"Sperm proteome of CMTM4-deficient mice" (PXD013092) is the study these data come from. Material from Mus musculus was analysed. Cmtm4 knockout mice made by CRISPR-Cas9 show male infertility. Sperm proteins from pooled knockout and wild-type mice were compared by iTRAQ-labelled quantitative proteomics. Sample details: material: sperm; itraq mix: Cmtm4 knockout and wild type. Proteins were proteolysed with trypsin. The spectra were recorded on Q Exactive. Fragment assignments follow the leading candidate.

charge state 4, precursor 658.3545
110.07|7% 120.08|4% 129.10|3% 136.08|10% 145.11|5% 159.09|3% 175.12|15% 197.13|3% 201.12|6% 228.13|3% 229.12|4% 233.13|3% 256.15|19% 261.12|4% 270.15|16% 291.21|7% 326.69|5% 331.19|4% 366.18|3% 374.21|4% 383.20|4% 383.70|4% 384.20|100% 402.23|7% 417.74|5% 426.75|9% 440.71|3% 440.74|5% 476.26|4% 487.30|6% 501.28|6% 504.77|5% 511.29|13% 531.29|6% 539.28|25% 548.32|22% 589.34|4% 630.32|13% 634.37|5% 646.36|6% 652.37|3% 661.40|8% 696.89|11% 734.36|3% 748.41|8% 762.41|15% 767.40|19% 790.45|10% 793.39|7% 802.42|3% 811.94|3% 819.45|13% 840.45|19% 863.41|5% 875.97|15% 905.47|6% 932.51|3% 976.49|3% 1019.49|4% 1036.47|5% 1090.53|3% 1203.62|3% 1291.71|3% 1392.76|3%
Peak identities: y(1) at 175.12 | y(4) at 548.32 | y(5) at 661.40 | y(6) at 790.45 | y(7) at 905.47 | y(8)^2+ at 589.34 | y(9) at 1291.71 | y(9)^2+ at 646.36 | y(10) at 1392.76 | y(10)^2+ at 696.89 | y(11)^2+ at 762.41 | y(12)^2+ at 811.94 | y(13)^2+ at 840.45 | y(14)^2+ at 875.97 | y(15)^2+ at 932.51 | b(1) at 331.19 | b(2) at 402.23 | b(3) at 539.28 | b(3)^2+ at 270.15 | b(4) at 652.37 | b(4)^2+ at 326.69 | b(5) at 767.40 | b(5)^2+ at 384.20 | b(6)^2+ at 440.74 | b(7)^2+ at 476.26 | b(8)^2+ at 504.77 | y(4)-NH3 at 531.29 | b(15)-H2O^2+ at 976.49 | a(3) at 511.29 | int LD-CO at 201.12 | int AGV at 228.13 | int LD at 229.12 | int PY-CO at 233.13 | int PY at 261.12 | int HLD at 366.18 | imm(H) at 110.07 | imm(Y) at 136.08 | imm(W) at 159.09 | intact tag at 145.11
Proposed sequence: (+144.10)-WAHLDIAGVMTNK(+144.10)DEIPYLR
Certainty: 99%
PTMs: an iTRAQ 4-plex tag on the N-terminus and an iTRAQ 4-plex tag on K13
Molecular formula: C114[13C]6H188N30[15N]2O32S
Theoretical neutral mass: 2629.3930 Da
Error: -1.6 ppm
Matched intensity: 73%
From protein: Cytosol aminopeptidase (Lap3, Q9CPY7)
Observed mass: 2629.389 Da